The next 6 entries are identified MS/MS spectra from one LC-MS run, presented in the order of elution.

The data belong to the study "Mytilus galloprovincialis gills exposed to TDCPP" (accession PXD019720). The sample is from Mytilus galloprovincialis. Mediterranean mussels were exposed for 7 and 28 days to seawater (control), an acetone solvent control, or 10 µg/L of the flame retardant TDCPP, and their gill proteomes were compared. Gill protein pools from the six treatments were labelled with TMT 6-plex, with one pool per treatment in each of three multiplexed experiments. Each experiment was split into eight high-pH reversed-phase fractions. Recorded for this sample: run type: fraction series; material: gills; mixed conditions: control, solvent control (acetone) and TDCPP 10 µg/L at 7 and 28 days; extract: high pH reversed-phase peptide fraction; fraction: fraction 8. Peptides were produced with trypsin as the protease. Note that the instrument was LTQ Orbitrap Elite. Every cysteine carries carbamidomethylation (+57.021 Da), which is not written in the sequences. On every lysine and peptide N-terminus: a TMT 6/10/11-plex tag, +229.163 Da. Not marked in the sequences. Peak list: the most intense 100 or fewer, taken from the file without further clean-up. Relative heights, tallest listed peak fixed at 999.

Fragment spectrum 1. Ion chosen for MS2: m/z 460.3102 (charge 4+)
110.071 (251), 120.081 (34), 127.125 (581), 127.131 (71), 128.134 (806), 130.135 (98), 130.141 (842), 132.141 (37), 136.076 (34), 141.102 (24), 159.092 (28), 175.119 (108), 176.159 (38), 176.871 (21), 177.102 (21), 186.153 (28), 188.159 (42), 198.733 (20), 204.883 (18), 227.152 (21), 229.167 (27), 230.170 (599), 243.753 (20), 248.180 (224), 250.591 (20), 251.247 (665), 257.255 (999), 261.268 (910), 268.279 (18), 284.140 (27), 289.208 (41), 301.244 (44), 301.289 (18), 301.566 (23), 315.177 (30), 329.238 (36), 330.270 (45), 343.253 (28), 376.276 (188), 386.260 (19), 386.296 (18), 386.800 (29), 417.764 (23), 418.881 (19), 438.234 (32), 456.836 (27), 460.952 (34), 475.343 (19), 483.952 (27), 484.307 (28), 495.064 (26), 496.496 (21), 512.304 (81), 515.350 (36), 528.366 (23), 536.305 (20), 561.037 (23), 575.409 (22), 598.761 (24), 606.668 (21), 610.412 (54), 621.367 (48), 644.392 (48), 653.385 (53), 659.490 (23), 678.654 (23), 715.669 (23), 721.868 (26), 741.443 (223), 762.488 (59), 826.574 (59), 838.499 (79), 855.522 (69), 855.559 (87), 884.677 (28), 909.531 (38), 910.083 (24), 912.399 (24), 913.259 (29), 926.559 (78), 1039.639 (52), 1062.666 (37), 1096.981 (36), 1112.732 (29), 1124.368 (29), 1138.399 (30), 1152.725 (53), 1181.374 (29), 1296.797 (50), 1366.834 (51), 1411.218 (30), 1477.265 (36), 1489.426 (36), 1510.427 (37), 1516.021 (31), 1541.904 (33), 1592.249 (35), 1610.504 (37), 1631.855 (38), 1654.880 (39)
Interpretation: VKIIAPPERK
Match probability: 0.90
Cleavages seen: 6 of 9
Residues whose order the peaks leave open: P6-R9
Annotated peaks:
127.125 → tag reporter
127.131 → tag reporter
128.134 → tag reporter
130.135 → tag reporter
130.141 → tag reporter
230.170 → whole tag
301.244 → a1
329.238 → b1
376.276 → y1
456.836 → b4(2+)
515.350 → y2-NH3
644.392 → y3-NH3
741.443 → y4-NH3
838.499 → y5-NH3
855.522 → y5
909.531 → y6-NH3
926.559 → y6
1039.639 → y7
1152.725 → y8

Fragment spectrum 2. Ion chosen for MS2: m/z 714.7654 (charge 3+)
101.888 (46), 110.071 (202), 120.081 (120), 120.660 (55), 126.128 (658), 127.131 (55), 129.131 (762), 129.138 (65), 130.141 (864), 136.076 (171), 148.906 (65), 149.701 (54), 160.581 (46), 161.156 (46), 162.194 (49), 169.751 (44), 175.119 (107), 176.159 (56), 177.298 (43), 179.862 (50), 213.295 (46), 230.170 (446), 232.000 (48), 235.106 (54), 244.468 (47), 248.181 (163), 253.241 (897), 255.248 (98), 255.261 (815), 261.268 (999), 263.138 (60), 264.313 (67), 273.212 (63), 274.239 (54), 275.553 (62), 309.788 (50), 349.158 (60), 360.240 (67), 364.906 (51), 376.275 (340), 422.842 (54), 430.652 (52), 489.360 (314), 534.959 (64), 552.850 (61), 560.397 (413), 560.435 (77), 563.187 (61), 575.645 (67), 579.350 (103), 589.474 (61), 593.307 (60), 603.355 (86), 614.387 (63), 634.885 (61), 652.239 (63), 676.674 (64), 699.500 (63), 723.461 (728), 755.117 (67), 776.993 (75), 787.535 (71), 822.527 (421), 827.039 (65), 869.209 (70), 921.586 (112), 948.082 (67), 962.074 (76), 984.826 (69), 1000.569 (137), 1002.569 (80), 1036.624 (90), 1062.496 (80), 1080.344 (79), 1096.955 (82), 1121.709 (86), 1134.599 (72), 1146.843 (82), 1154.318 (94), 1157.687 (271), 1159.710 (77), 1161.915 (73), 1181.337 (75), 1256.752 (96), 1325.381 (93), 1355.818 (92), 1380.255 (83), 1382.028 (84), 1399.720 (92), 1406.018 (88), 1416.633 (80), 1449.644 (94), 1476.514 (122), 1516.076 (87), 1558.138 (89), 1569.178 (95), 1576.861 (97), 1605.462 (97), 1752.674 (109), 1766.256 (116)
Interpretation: KTVTAM[Oxidation]DVVYALK
Match probability: 0.99
Cleavages seen: 6 of 12
Taxon: Mytilus galloprovincialis
Residues whose order the peaks leave open: K1-M6, D7-V8
Annotated peaks:
126.128 → tag reporter
127.131 → tag reporter
129.131 → tag reporter
129.138 → tag reporter
130.141 → tag reporter
136.076 → Imm-Y
230.170 → whole tag
376.275 → y1
489.360 → y2
560.397 → y3
723.461 → y4
822.527 → y5
1036.624 → y7
1157.687 → b7-CH4SO

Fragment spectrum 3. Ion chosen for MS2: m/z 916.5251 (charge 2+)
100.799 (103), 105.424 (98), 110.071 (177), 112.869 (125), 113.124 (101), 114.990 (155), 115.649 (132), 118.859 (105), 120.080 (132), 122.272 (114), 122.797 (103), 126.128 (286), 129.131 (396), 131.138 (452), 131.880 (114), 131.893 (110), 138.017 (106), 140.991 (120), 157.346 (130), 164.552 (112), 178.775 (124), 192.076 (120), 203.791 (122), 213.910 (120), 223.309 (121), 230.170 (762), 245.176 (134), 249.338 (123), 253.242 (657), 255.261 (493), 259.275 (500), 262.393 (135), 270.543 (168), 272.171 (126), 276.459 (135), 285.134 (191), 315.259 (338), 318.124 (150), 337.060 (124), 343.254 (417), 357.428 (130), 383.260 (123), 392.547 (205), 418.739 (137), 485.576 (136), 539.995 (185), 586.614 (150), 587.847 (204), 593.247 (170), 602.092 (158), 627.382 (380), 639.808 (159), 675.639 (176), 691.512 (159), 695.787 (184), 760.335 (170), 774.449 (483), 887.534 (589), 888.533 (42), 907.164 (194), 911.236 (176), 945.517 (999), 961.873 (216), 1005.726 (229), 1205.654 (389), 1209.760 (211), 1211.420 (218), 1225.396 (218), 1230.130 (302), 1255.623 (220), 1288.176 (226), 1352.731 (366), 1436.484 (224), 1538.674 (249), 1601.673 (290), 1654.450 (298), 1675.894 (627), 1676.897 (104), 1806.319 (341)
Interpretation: LHFFIPGFAPLTSR
Match probability: 0.90
Cleavages seen: 5 of 13
Residues whose order the peaks leave open: P6-R14
Annotated peaks:
110.071 → Imm-H
120.080 → Imm-F
126.128 → tag reporter
129.131 → tag reporter
131.138 → tag reporter
230.170 → whole tag
315.259 → a1
343.254 → b1
627.382 → b3
774.449 → b4
887.534 → b5
888.533 → b5 isotope
945.517 → y9
1352.731 → y12

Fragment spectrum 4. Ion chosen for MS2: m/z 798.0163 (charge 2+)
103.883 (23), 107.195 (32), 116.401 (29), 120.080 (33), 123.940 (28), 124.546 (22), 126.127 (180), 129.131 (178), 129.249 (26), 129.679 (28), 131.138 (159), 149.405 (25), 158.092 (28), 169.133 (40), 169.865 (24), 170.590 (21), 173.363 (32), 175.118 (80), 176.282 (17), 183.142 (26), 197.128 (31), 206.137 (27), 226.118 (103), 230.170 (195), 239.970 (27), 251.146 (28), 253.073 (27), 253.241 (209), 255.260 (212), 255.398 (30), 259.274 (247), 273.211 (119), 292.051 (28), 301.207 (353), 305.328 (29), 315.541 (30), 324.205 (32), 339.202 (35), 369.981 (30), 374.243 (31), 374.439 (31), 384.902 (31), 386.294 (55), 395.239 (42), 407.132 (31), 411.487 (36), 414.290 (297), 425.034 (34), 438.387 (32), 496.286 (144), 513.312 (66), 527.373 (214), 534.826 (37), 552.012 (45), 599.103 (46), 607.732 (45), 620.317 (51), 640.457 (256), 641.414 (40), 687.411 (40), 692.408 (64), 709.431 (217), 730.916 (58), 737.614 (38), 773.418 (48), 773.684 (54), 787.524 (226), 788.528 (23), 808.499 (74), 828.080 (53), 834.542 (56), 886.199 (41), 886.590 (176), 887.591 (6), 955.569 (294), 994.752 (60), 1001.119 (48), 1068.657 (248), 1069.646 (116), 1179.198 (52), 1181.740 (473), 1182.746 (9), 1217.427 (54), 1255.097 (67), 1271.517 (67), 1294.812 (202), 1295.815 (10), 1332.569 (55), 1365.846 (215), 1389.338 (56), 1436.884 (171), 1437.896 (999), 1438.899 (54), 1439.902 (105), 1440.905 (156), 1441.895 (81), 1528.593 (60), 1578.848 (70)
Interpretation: AIIIFVPVPQLR
Match probability: 0.99
Cleavages seen: 8 of 11
Taxon: Mytilus galloprovincialis
Residues whose order the peaks leave open: P7-V8, P9-L11
Annotated peaks:
120.080 → Imm-F
126.127 → tag reporter
129.131 → tag reporter
131.138 → tag reporter
158.092 → y1-NH3
169.133 → int VP-CO
175.118 → y1
197.128 → int VP
226.118 → int PQ
230.170 → whole tag
273.211 → a1
301.207 → b1
339.202 → int PQL
374.243 → int IIF
386.294 → a2
414.290 → b2
496.286 → y4-NH3
513.312 → y4
527.373 → b3
534.826 → y9(2+)
640.457 → b4
692.408 → y6-NH3
709.431 → y6
787.524 → b5
788.528 → b5 isotope
808.499 → y7
886.590 → b6
887.591 → b6 isotope
955.569 → y8
1068.657 → y9
1181.740 → y10
1182.746 → y10 isotope
1294.812 → y11
1295.815 → y11 isotope

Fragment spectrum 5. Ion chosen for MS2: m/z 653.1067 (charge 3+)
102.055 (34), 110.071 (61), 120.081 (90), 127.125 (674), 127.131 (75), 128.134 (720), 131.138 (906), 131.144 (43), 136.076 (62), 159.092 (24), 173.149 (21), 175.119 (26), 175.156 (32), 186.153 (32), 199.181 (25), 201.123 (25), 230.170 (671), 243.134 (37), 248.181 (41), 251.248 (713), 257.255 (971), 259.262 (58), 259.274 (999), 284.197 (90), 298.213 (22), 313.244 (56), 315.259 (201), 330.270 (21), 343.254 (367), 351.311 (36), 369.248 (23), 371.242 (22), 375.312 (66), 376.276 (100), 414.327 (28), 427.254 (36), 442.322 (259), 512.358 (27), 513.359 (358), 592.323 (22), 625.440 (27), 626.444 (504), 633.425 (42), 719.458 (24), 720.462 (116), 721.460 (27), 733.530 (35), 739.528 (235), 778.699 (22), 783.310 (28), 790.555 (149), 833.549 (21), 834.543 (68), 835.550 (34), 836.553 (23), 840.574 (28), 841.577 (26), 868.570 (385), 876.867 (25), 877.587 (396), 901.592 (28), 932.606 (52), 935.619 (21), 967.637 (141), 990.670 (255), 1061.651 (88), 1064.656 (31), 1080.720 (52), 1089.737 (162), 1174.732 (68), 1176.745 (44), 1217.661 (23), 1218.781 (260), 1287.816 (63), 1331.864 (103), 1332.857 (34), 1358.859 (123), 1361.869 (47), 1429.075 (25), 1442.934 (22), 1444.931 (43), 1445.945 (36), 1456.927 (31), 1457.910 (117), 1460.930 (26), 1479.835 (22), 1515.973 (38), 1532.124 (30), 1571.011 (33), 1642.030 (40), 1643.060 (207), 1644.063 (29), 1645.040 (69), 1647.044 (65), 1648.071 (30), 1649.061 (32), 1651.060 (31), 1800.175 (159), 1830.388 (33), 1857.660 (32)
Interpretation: LVALIEVLSGKK
Match probability: 0.99
Cleavages seen: 11 of 11
Residues whose order the peaks leave open: none
Annotated peaks:
102.055 → Imm-E
127.125 → tag reporter
127.131 → tag reporter
128.134 → tag reporter
131.138 → tag reporter
131.144 → tag reporter
230.170 → whole tag
284.197 → int VAL
298.213 → int ALI
315.259 → a1
343.254 → b1
376.276 → y1
414.327 → a2
427.254 → int ALIE
442.322 → b2
513.359 → b3
626.444 → b4
733.530 → y2
739.528 → b5
790.555 → y3
840.574 → a6
841.577 → a6 isotope
868.570 → b6
877.587 → y4
967.637 → b7
990.670 → y5
1080.720 → b8
1089.737 → y6
1218.781 → y7
1331.864 → y8
1332.857 → y8 isotope
1515.973 → y10

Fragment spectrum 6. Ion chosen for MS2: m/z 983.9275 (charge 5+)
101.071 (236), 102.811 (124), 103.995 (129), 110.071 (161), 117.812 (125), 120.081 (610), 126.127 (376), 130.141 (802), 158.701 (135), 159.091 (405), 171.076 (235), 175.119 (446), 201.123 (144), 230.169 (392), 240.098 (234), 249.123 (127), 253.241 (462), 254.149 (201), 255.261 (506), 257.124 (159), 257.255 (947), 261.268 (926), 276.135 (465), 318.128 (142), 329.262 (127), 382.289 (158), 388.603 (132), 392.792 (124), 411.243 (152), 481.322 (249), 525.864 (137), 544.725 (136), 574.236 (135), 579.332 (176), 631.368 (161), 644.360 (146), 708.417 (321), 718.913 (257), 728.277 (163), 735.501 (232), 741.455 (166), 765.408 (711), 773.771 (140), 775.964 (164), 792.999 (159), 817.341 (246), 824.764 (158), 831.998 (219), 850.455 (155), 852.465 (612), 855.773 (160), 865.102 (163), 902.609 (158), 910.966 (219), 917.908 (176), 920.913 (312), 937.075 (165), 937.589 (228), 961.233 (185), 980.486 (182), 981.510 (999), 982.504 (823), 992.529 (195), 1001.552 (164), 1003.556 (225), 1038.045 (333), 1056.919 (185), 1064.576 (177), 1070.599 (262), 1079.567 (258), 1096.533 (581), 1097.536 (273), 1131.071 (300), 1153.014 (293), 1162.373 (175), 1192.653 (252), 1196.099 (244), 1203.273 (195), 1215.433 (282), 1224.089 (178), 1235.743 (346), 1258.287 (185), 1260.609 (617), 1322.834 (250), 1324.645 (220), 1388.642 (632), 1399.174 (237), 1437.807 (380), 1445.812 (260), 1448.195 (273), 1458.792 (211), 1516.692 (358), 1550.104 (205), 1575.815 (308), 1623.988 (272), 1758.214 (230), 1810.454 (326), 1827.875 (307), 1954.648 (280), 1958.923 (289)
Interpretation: KYSVWIGGSILASLSTFQQMWISKQEYDESGPSIVHR
Match probability: 0.90
Cleavages seen: 13 of 36
Residues whose order the peaks leave open: K1-I6, G7-S9, A12-S15, T16-Q19, M20-K24, E26-Y27, S30-G31, P32-I34, V35-H36
Annotated peaks:
101.071 → Imm-Q
110.071 → Imm-H
120.081 → Imm-F
126.127 → tag reporter
130.141 → tag reporter
159.091 → Imm-W
175.119 → y1
230.169 → whole tag
411.243 → y3
708.417 → y6
718.913 → b9(2+)
831.998 → b11(2+)
852.465 → y8
981.510 → y9
1096.533 → y10
1097.536 → y10 isotope
1196.099 → y18(2+)
1235.743 → b6
1388.642 → y12
1448.195 → y22(2+)
1516.692 → y13